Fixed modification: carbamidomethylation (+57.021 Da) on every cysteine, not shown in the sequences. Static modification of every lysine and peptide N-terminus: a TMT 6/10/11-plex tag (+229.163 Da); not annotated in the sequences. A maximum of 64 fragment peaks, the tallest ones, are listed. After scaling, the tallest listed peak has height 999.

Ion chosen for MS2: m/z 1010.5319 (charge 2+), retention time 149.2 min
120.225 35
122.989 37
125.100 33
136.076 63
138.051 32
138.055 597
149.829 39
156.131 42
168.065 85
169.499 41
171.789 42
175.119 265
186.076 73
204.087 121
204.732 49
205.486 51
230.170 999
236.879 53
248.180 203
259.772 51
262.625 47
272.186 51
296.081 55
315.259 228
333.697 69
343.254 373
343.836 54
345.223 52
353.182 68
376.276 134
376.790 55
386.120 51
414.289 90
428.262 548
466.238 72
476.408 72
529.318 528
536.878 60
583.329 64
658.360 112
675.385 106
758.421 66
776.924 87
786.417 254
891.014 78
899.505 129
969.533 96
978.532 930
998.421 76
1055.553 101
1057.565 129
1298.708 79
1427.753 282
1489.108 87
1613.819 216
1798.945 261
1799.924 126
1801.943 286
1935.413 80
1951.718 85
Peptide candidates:
* LADEQLSSVIQDM[Oxidation]AVR 99%
Chemical formula: C82[13C]4H147N22[15N]O30S
Bonds covered: 8 of 15
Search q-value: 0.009
Species: Homo sapiens
Stretches of unproven order: S7-M13, A14-V15
Peak labels:
* 175.119 = y1
* 230.170 = intact tag
* 315.259 = a1
* 343.254 = b1
* 345.223 = y3
* 414.289 = b2
* 428.262 = y4-CH4SO
* 529.318 = b3
* 658.360 = b4
* 758.421 = a5
* 786.417 = b5
* 899.505 = b6
* 978.532 = parent-CH4SO^2
* 1055.553 = b8-H2O
* 1057.565 = y10-CH4SO
* 1298.708 = y12-CH4SO
* 1427.753 = y13-CH4SO
* 1613.819 = y15-CH4SO

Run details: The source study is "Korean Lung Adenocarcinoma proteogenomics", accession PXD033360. The material is from Homo sapiens. Experimental condition: material: lung tissue; clinical group: never-smoker lung adenocarcinoma without EGFR or ALK alteration; extract: tryptic peptides, high-pH reversed-phase fraction, global proteome; fraction: 6. Digested with trypsin. Instrument and fragmentation method: Q Exactive, HCD.